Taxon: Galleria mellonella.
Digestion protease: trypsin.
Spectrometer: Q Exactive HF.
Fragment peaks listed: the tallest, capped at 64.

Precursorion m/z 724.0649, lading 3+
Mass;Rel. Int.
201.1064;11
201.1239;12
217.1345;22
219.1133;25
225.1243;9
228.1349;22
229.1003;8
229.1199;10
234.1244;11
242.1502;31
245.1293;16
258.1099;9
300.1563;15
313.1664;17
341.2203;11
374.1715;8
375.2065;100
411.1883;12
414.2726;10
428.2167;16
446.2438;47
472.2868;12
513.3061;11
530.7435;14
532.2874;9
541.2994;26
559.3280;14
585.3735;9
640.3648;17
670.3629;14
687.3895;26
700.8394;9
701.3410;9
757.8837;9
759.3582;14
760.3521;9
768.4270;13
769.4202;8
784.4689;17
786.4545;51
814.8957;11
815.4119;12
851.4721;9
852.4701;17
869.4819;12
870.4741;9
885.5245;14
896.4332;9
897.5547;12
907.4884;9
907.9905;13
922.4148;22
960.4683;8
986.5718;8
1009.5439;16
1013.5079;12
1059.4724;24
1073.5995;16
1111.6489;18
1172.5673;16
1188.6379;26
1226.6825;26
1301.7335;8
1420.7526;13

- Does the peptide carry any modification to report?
  None.

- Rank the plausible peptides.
  1. LQEGIVQTLDSTVVQLAPMK, probability 0.99

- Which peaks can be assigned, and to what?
  201.1064 is PM-28 internal, 201.1239 is TV internal, 225.1243 is b2-17, 228.1349 is VQ internal, 229.1003 is PM internal, 229.1199 is LD internal, 242.1502 is b2, 258.1099 is QE internal, 300.1563 is EGI internal, 341.2203 is IVQ internal, 375.2065 is y3, 411.1883 is b4-17, 428.2167 is b4, 446.2438 is y4, 513.3061 is a5, 541.2994 is b5, 559.3280 is y5, 640.3648 is b6, 670.3629 is y6-17, 687.3895 is y6, 768.4270 is b7, 786.4545 is y7, 869.4819 is b8, 885.5245 is y8, 986.5718 is y9, 1073.5995 is y10, 1188.6379 is y11